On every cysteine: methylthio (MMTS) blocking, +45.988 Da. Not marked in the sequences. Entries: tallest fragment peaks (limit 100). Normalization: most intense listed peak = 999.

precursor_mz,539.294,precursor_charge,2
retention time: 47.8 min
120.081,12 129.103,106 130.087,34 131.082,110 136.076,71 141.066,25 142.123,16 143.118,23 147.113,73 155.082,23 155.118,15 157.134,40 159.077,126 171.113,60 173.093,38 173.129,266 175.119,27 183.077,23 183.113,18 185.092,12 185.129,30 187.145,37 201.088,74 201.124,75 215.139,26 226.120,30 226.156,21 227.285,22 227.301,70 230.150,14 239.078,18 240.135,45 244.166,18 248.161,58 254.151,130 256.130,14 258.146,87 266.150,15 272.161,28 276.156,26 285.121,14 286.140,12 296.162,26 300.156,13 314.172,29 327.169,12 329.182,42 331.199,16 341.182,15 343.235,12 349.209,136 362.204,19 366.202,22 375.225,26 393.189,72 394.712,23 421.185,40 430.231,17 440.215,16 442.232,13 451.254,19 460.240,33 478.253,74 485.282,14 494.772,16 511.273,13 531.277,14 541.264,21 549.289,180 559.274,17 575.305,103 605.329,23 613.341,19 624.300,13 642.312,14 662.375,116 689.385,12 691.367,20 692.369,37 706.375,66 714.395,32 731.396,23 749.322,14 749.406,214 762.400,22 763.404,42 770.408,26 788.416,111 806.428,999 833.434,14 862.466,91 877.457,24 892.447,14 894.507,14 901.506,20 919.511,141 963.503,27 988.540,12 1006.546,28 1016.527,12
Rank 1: ASIGSLAETTK
Confidence: firm
Modified residues: none; Chemical formula: C45H80N12O18; Monoisotopic mass: 1076.5714 Da; Backbone bonds with an ion: 10 of 10; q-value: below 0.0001; Stretches of unproven order: none
Interpreted peaks:
147.113 → y1
248.161 → y2
349.209 → y3
478.253 → y4
549.289 → y5
662.375 → y6
749.406 → y7
806.428 → y8
919.511 → y9
1006.546 → y10
159.077 → b2
272.161 → b3
329.182 → b4
129.103 → y1-H2O
130.087 → y1-NH3
230.150 → y2-H2O
331.199 → y3-H2O
460.240 → y4-H2O
531.277 → y5-H2O
731.396 → y7-H2O
366.202 → y7-H2O++
788.416 → y8-H2O
394.712 → y8-H2O++
901.506 → y9-H2O
451.254 → y9-H2O++
988.540 → y10-H2O
494.772 → y10-H2O++
141.066 → b2-H2O
254.151 → b3-H2O
131.082 → a2
244.166 → a3
143.118 → IG-CO internal
157.134 → LA-CO internal
171.113 → IG internal
173.093 → AE-CO internal
173.129 → SI-CO internal
183.077 → AE-H2O internal
183.113 → SI-H2O internal
185.129 → LA internal
201.088 → AE internal
201.124 → SI internal
240.135 → SIG-H2O internal
258.146 → SIG internal
296.162 → LAE-H2O internal
314.172 → LAE internal

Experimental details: Derived from Arabidopsis thaliana. The sample: strain: Col-0; material: seedlings, 7-day-old; extract: streptavidin pull-down of biotinylated proteins, on-bead trypsin digest. Digestion of the proteins employed trypsin. For these measurements the instrument was Orbitrap Exploris 480 and fragmentation was done by HCD.